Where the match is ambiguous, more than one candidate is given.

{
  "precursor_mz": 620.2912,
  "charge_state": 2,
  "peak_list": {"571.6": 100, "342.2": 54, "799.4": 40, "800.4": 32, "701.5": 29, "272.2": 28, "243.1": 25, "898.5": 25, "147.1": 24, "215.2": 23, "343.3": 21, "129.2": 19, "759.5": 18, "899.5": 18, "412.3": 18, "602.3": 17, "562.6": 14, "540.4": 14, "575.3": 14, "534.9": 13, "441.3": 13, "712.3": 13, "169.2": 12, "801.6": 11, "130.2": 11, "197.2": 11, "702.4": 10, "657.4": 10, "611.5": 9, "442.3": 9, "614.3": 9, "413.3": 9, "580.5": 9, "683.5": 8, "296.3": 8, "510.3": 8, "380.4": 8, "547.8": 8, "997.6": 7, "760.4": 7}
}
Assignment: LETDS[+79.9663]RPVSR
Confidence: more likely than not
Competing matches: LET[+79.9663]DSRPVSR, less likely
Too few site-determining ions to place the modification firmly.
Taxon: Homo sapiens | Neutral mass: 1238.568 Da
Assignments (top candidate):
215.2 → a2
243.1 → b2
342.2 → y6-H3PO4++
441.3 → b4-H2O or y4-NH3
571.6 → parent-H3PO4++
611.5 → parent-H2O++
614.3 → y5
683.5 → y6-H3PO4
997.6 → y8

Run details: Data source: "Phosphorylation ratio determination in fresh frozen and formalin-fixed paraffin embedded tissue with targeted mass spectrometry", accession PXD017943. This one is from Homo sapiens. Sample details: material: fresh frozen brain tissue; clinical group: normal brain. What were the spectra measured on? Orbitrap Fusion Lumos. Expect fragment mass errors of up to 0.5 m/z.